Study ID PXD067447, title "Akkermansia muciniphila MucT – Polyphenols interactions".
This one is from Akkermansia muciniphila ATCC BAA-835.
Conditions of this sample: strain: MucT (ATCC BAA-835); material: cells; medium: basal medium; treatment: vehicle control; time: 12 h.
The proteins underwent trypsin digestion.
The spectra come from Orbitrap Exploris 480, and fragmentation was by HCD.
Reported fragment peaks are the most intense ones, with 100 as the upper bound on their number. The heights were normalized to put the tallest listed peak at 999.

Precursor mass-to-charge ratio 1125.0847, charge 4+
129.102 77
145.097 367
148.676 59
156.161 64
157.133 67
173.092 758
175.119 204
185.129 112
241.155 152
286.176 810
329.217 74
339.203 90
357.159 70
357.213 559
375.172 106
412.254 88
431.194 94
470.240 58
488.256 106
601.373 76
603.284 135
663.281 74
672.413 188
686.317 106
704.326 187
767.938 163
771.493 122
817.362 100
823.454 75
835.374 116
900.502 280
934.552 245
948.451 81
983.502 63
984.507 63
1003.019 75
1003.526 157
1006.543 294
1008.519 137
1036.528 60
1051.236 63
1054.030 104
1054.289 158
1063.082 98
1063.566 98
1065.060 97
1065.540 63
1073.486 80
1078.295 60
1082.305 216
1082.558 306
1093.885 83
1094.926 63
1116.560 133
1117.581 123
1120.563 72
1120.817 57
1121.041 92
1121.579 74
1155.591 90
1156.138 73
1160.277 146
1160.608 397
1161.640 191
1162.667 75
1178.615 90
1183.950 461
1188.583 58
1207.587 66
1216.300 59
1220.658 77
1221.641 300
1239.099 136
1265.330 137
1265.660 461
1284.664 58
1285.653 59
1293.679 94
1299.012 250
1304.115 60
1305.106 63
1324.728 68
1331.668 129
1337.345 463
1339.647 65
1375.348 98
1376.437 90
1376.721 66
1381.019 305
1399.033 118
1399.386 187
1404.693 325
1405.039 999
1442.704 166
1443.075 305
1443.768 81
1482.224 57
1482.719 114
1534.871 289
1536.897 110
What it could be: {"TAIAMDTMIAQAEQNRLAEEGKLPDHQPLYNIYVAIGQKR": 0.99}
Precursor mass error: +3.4 ppm
Share of listed intensity explained: 67%
Bond coverage: 24 of 39
Source protein: ATP synthase subunit alpha (atpA, B2UNX6)
Marked peaks: 145.097 a2 | 157.133 int AI-28 | 173.092 b2 | 175.119 y1 | 185.129 int AI | 286.176 b3 | 329.217 a4 | 339.203 b4-18 | 357.213 b4 | 431.194 int IAMD | 470.240 b5-18 | 488.256 b5 | 601.373 y5 | 603.284 b6 | 672.413 y6 | 686.317 b7-18 | 704.326 b7 | 767.938 y13^2 | 771.493 y7 | 817.362 b8-18 | 823.454 y14-17^2 | 835.374 b8 | 900.502 y15^2 | 934.552 y8 | 948.451 b9 | 1006.543 y17^2 | 1063.082 y18^2 | 1117.581 y29^3 | 1120.563 parent-18^4 | 1120.817 parent-17^4 | 1160.277 y30^3 | 1160.608 y30^3 iso1 | 1183.950 y31^3 | 1188.583 b32^3 | 1221.641 y32^3 | 1265.330 y33^3 | 1265.660 y33^3 iso1 | 1284.664 y22^2 | 1299.012 y34^3 | 1324.728 y11 | 1337.345 b36^3 | 1376.721 y24^2 | 1381.019 y36^3 | 1399.033 b38^3 | 1404.693 y37^3 | 1405.039 y37^3 iso1 | 1482.224 b27^2 | 1482.719 b27^2 iso1 | 1534.871 y13